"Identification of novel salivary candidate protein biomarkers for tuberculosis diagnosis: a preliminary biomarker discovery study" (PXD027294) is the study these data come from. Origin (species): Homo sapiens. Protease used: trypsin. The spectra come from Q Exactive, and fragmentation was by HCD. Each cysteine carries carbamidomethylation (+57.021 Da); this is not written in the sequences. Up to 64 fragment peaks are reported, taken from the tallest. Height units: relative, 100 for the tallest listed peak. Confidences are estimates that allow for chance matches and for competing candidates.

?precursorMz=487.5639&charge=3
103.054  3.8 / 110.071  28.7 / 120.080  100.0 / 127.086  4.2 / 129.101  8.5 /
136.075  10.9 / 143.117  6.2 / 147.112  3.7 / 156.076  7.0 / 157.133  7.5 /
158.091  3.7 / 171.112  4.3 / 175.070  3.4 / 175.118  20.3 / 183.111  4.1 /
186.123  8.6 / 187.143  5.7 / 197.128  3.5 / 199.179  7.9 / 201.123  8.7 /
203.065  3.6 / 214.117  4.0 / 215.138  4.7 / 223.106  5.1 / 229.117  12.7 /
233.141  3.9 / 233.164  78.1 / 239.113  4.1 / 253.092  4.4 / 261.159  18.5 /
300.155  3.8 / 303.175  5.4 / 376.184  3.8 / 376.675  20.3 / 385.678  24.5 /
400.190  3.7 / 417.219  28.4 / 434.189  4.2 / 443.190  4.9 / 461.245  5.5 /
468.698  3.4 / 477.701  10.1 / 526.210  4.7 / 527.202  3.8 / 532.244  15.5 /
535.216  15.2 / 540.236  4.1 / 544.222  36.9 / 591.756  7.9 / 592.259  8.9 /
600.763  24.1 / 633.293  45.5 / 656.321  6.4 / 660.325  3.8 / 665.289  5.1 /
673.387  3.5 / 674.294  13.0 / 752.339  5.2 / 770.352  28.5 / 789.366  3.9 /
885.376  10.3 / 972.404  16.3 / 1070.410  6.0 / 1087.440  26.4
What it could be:
- IFIDSDHTDNQR (confident, 99%)
PTMs: none
Chemical formula: C61H93N19O23
Intensity explained: 82%
Bonds covered: 11 of 11
Species: Homo sapiens
Measured neutral mass: 1459.670 Da
Termini: one end was not made by the enzyme
Order not shown by the fragments: none
Fragment ions: [(175.118, "y1"), (303.175, "y2"), (417.219, "y3"), (532.244, "y4"), (633.293, "y5"), (770.352, "y6"), (385.678, "y6++"), (885.376, "y7"), (443.190, "y7++"), (972.404, "y8"), (1087.440, "y9"), (544.222, "y9++"), (600.763, "y10++"), (674.294, "y11++"), (261.159, "b2"), (158.091, "y1-NH3"), (400.190, "y3-NH3"), (752.339, "y6-H2O"), (376.675, "y6-H2O++"), (434.189, "y7-H2O++"), (477.701, "y8-H2O++"), (1070.410, "y9-NH3"), (535.216, "y9-H2O++"), (591.756, "y10-H2O++"), (665.289, "y11-H2O++"), (233.164, "a2"), (175.070, "DS-CO internal"), (201.123, "ID-CO internal"), (203.065, "DS internal"), (229.117, "ID internal"), (239.113, "HT internal"), (253.092, "DH internal"), (376.184, "FID internal"), (110.071, "imm H"), (120.080, "imm F"), (592.259, "y10-H2O++ iso1")]